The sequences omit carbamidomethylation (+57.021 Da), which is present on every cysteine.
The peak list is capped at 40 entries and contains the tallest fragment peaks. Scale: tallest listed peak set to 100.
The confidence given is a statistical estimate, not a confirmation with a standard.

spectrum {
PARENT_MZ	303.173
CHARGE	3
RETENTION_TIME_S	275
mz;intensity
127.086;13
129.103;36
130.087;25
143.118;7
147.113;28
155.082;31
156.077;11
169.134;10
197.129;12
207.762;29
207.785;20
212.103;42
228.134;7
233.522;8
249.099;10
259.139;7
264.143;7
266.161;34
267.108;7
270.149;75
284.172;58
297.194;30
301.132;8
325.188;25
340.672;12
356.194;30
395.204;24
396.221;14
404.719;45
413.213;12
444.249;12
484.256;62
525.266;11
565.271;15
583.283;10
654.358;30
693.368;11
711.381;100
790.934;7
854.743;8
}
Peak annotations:
m/z 147.113: y1
m/z 284.172: y2
m/z 413.213: y3
m/z 484.256: y4
m/z 654.358: y6
m/z 711.381: y7
m/z 356.194: y7++
m/z 404.719: y8++
m/z 270.149: y8+++
m/z 197.129: b2
m/z 129.103: y1-H2O
m/z 130.087: y1-NH3
m/z 266.161: y2-H2O
m/z 395.204: y3-H2O
m/z 693.368: y7-H2O
m/z 169.134: a2
m/z 127.086: int. PG-CO
m/z 155.082: int. PG
m/z 212.103: int. PGG
m/z 228.134: int. GGL
m/z 249.099: int. EH-H2O
m/z 267.108: int. EH
m/z 325.188: int. PGGL
m/z 525.266: int. PGGLAE
Candidates:
* VPGGLAEHK: 0.99
Elemental formula: C40H66N12O12
Theoretical neutral mass: 906.4923 Da
From protein: Decorin (DCN, P07585)
Protein positions: 284-292
Species: Homo sapiens
Precursor neutral mass: 906.497 Da
Residues the ladder does not order: G4-L5

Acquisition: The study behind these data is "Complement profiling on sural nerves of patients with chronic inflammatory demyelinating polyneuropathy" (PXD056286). Source organism: Homo sapiens. Conditions of this sample: material: sural nerve. The digesting enzyme was trypsin. Fragment spectra were generated by HCD and measured on Q Exactive HF.